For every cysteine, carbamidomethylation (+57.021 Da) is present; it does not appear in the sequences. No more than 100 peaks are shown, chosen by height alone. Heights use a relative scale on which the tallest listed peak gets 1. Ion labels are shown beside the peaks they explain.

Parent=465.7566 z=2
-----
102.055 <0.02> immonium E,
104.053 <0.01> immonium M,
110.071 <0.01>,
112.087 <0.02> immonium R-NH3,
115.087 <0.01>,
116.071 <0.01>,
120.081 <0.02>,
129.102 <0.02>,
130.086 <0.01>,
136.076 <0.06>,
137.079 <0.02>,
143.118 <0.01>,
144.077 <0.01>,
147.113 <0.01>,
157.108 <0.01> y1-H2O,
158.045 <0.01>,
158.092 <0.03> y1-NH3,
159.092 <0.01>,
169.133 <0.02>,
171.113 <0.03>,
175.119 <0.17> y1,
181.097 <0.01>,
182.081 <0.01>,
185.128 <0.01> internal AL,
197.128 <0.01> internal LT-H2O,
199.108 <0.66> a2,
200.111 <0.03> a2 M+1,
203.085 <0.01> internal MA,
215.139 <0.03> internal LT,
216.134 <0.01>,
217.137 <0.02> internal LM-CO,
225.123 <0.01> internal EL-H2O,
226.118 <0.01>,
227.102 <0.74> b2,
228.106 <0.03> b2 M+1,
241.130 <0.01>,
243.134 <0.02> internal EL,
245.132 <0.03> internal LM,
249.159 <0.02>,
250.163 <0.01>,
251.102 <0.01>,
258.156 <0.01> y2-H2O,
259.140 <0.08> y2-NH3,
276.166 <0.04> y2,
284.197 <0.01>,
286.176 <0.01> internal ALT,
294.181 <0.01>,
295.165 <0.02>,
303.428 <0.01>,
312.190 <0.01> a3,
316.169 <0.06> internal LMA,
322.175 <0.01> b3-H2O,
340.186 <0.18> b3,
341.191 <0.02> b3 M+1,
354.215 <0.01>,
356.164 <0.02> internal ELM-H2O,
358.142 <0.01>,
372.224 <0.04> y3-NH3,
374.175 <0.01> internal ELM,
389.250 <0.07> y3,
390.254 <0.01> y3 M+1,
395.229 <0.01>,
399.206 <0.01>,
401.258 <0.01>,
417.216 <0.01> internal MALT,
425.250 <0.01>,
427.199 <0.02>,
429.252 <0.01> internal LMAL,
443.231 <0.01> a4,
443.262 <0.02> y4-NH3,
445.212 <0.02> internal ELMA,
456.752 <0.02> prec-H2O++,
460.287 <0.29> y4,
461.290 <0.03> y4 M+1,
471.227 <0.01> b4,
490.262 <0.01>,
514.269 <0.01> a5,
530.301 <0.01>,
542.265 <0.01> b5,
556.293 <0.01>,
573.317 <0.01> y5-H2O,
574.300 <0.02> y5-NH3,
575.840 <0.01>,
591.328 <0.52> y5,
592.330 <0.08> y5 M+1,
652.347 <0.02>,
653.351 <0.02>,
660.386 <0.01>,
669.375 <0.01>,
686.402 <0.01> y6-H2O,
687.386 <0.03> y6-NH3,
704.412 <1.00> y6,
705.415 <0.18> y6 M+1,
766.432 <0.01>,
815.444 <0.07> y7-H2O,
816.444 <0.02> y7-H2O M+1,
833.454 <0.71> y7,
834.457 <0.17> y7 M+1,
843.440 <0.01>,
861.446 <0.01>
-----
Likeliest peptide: PELMALTR
Confidence in the match: 0.99
Monoisotopic mass: 929.5004 Da; Precursor mass error: -1.9 ppm; Cleavages seen: 7 of 7; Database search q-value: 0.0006; Observed mass: 929.499 Da; Specificity: one end was not made by the enzyme

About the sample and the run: The proteins had been digested by trypsin. Instrument of acquisition: Q Exactive HF-X.